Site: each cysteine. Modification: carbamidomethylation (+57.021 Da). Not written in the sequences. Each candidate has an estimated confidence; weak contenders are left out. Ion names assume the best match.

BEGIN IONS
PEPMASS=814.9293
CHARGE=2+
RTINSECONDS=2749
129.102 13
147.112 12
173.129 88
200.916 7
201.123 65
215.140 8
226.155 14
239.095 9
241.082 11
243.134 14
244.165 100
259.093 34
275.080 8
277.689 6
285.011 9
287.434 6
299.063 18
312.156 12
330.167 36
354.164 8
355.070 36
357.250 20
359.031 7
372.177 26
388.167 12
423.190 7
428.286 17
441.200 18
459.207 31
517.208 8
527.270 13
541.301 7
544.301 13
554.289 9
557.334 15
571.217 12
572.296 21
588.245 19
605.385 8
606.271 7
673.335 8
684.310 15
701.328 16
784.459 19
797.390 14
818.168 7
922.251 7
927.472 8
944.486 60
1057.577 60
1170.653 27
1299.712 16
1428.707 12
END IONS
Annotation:
- y1, 147.112
- y2, 244.165
- y3, 357.250
- y4, 428.286
- y5, 557.334
- y7, 784.459
- y8, 944.486
- y9, 1057.577
- y10, 1170.653
- y11, 1299.712
- b2, 201.123
- b3, 330.167
- b4, 459.207
- b5, 572.296
- y1-H2O, 129.102
- y2-H2O, 226.155
- y8-NH3, 927.472
- b3-H2O, 312.156
- b4-H2O, 441.200
- b5-H2O, 554.289
- a2, 173.129
- a5, 544.301
- internal LE-CO, 215.140
- internal EE-H2O, 241.082
- internal LE, 243.134
- internal EE, 259.093
- internal CN, 275.080
- internal LEE-H2O, 354.164
- internal LEE, 372.177
- internal LCN, 388.167
- internal CNLE, 517.208
Putative peptide: SLEELLCNLEALPK
P(correct): 0.99
Modified residues: only the fixed ones; Mass error: -3.1 ppm; Explained intensity: 76%; Cleavages seen: 11 of 13; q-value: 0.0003; Measured neutral mass: 1627.844 Da

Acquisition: Peptides were produced with trypsin as the protease. Instrument: Q Exactive HF (fragmentation by HCD).